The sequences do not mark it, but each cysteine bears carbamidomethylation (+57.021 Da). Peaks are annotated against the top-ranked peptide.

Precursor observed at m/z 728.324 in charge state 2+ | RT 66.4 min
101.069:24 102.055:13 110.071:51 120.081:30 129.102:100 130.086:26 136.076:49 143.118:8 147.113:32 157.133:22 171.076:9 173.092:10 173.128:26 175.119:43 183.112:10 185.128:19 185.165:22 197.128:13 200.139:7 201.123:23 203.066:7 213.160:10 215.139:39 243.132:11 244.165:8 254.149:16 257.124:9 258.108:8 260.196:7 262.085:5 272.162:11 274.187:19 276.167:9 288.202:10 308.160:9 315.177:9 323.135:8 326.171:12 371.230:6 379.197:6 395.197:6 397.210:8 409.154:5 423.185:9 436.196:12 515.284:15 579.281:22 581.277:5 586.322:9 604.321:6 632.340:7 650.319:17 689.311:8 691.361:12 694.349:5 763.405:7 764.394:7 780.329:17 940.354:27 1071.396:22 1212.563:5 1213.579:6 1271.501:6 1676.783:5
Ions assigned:
175.119	y(1) +R
276.167	y(2) +T
436.196	y(3) +C
780.329	y(7)
940.354	y(8) +C
1071.396	y(9) +M
1271.501	y(11) +SL
185.128	b(2) +AI
272.162	b(3) +S
254.149	b(3)-18
157.133	a(2)
244.165	a(3)
Sequences that fit:
  AISLMCGTADCTR: near certain
Formula: C56H98N18O21S3
Protein: Niemann-pick C1 (NPC1) (A0A3Q0KEP8)
Organism: Schistosoma mansoni
Observed mass: 1454.633 Da
Residues whose order the peaks leave open: A1-I2, G7-D10

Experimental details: The sample analysed here came from Schistosoma mansoni. Sample conditions: material: male posterior third (back end); time: adult, 45 days after mouse infection; sex: male. Digestion was done with trypsin.